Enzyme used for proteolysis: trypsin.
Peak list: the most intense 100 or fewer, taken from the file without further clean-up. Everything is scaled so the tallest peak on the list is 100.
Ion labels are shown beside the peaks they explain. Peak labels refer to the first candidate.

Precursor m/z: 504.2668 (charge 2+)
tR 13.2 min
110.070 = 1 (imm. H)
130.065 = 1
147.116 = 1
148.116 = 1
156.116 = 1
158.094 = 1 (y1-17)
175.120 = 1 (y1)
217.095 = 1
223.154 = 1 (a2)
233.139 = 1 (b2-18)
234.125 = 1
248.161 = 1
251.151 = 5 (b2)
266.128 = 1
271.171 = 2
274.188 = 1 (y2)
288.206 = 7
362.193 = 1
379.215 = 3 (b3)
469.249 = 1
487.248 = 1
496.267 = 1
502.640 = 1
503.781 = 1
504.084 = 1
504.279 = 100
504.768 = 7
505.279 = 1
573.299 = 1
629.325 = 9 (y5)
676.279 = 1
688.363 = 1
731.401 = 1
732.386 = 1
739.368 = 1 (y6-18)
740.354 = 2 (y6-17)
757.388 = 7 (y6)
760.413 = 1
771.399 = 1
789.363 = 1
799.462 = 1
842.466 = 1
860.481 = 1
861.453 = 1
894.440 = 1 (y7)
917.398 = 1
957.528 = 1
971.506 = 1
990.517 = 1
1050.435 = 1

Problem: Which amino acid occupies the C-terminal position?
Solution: R (arginine).

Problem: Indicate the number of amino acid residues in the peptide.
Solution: Length: 8 residues.

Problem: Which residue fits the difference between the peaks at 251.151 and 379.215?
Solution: The observed gap, 128.064, agrees with the residue mass of glutamine (Q), 128.059.

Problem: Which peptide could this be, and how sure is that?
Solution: LHQPEEVR
Reliability: firm
Next best: n/a

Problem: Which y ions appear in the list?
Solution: y1, y2, y5, y6 and y7.

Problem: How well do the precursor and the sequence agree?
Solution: Error in ppm: -0.5 (calculated m/z 504.2671).

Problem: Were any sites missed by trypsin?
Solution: It has none.